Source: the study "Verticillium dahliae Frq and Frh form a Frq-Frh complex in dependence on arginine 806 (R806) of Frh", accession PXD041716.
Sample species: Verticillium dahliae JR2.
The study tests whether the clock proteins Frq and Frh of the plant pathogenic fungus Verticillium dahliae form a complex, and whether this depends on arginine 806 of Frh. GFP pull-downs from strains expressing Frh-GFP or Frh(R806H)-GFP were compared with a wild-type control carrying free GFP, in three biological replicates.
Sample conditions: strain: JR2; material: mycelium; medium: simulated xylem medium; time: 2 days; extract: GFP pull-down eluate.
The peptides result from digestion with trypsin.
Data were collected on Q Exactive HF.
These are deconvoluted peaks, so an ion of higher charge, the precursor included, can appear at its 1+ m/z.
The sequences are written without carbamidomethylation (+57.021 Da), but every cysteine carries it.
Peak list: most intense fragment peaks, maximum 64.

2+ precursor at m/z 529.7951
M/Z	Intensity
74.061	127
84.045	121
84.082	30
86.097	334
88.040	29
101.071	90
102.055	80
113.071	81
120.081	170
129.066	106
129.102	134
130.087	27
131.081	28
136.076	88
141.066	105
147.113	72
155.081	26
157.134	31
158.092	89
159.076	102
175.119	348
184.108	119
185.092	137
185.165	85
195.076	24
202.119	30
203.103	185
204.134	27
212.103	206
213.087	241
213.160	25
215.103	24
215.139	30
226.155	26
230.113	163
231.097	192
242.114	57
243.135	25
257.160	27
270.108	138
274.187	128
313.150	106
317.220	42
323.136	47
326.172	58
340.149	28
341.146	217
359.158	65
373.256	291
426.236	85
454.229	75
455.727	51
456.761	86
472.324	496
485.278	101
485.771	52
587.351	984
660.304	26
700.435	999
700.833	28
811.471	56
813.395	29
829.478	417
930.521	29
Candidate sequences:
#1 AGTELDVVVR, probability 99%
Chemical formula: C45H79N13O16 | Theoretical neutral mass: 1057.5768 Da | Share of listed intensity explained: 77% | Backbone bonds with an ion: 8 of 9 | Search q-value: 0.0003 | Observed mass: 1057.576 Da
Peaks accounted for: y1 175.119 | y2 274.187 | y3 373.256 | y4 472.324 | y5 587.351 | y6 700.435 | y7 829.478 | y8 930.521 | b2 129.066 | b3 230.113 | b4 359.158 | y1-17 158.092 | y2-17 257.160 | y7-18 811.471 | y8-18^2+ 456.761 | b3-18 212.103 | b4-18 341.146 | b5-18 454.229 | a2 101.071 | a3 202.119 | internal-GT-28 131.081 | internal-GT-18 141.066 | internal-GT 159.076 | internal-TE-28 203.103 | internal-TE-18 213.087 | internal-DV 215.103 | internal-EL-28 215.139 | internal-TE 231.097 | internal-EL 243.135 | imm. T 74.061 | imm. E-18 84.045 | imm. L/I 86.097 | imm. D 88.040 | imm. E 102.055